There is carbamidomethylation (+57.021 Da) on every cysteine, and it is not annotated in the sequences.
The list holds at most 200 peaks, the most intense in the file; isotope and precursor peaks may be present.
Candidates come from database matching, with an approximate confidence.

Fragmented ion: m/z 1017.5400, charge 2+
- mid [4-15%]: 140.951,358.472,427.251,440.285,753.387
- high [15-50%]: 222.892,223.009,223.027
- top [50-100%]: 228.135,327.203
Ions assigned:
228.135	b2
327.203	b3
440.285	b4
Sequence: [+43.0058]-IAVINSALEIEKTEFDAK 40%
Observed mass: 2033.065 Da

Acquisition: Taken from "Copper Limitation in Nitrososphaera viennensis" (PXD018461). Species sampled: Nitrososphaera viennensis EN76. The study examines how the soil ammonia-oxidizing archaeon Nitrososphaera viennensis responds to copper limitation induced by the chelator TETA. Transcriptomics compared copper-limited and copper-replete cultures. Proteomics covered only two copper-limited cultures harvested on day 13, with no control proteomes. Cleaved with trypsin. MS instrument: Q Exactive Plus. Peaks come from MaxQuant's processed lists, in which most multiply charged fragments are given as 1+.